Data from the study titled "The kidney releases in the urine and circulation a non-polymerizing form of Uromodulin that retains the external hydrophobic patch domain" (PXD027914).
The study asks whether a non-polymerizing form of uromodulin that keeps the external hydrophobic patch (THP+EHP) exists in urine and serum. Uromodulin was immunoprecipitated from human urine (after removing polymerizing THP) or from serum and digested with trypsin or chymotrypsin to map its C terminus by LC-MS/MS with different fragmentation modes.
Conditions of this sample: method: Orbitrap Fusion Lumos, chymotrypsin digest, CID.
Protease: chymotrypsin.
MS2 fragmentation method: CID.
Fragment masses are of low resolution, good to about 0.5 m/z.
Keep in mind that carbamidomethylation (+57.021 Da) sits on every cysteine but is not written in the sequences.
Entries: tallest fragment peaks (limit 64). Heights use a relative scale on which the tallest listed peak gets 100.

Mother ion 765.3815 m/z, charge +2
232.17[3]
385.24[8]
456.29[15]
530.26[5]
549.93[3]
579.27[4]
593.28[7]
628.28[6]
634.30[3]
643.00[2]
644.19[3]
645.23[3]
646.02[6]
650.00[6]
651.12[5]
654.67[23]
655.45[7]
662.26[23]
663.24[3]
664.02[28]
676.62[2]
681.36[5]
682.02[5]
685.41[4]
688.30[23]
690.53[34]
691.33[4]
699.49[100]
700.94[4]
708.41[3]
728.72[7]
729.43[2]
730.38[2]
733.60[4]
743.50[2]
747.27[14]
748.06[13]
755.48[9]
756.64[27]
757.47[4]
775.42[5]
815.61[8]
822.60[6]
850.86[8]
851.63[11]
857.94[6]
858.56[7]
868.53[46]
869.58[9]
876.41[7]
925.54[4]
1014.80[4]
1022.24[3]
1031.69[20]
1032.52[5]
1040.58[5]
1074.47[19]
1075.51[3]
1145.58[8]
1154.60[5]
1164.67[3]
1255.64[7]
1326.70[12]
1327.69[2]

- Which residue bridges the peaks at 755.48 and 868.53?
  The observed gap, 113.05, agrees with the residue mass of leucine or isoleucine (L/I), 113.08.

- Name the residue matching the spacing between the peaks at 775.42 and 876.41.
  For a gap of 100.99, the match is threonine (T), with residue mass 101.05.

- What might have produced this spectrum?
  RVEAPTTLGDNTAAN [0.99]

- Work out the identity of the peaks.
  b3 385.24; b4 456.29; y7-17 645.23; y7 662.26; y7 iso1 663.24; b13^2+ 664.02; b14-18^2+ 690.53; b14^2+ 699.49; b7 755.48; precursor-18^2+ 756.64; y8 775.42; b8-17 851.63; b8 868.53; b8 iso1 869.58; y9 876.41; b9 925.54; b10 1040.58; y11 1074.47; y11 iso1 1075.51; y12 1145.58; b11 1154.60; b12 1255.64; b13 1326.70; b13 iso1 1327.69

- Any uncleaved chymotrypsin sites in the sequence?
  1, namely after L8.

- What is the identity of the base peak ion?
  The ion b14^2+ gives the peak at m/z 699.49; it corresponds to the first 14 residues (RVEAPTTLGDNTAA), charge 2+.

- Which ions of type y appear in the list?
  y7, y8, y9, y11 and y12.